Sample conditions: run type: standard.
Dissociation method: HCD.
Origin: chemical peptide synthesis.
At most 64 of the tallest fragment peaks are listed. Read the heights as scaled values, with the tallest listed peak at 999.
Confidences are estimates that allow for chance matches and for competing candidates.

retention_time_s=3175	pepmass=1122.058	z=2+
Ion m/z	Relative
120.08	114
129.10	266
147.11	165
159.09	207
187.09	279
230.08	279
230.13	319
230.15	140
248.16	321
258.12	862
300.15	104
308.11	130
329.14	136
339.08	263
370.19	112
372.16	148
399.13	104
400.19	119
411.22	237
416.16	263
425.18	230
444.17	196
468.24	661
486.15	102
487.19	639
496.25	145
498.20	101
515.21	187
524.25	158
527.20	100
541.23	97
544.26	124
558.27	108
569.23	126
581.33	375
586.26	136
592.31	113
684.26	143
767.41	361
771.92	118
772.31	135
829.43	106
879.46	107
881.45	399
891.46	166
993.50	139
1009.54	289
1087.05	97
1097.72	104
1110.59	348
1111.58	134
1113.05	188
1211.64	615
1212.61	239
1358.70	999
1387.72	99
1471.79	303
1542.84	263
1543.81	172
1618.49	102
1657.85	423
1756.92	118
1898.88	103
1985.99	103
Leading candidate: AWNDVDALFTTKNWLGYTK
Probability correct: 99%
Molecular formula: C105H151N25O30 | Calculated monoisotopic mass: 2242.1059 Da | Residues the ladder does not order: A1-W2
Peak assignments: immonium F at 120.08 | y1-18 at 129.10 | y1 at 147.11 | immonium W at 159.09 | int. ND at 230.08 | a2 at 230.13 | y2-18 at 230.15 | y2 at 248.16 | b2 at 258.12 | int. DAL at 300.15 | int. NDV at 329.14 | b3 at 372.16 | y3 at 411.22 | int. WND at 416.16 | int. NDVD at 444.17 | y4 at 468.24 | b4 at 487.19 | a5 at 558.27 | b5-17 at 569.23 | y5 at 581.33 | b5 at 586.26 | b6-17 at 684.26 | y6 at 767.41 | y13^2 at 771.92 | y14^2 at 829.43 | y7 at 881.45 | y17^2 at 993.50 | y8 at 1009.54 | y9 at 1110.59 | prec-18^2 at 1113.05 | y10 at 1211.64 | y11 at 1358.70 | y12 at 1471.79 | y13 at 1542.84 | y14 at 1657.85 | y15 at 1756.92 | y17 at 1985.99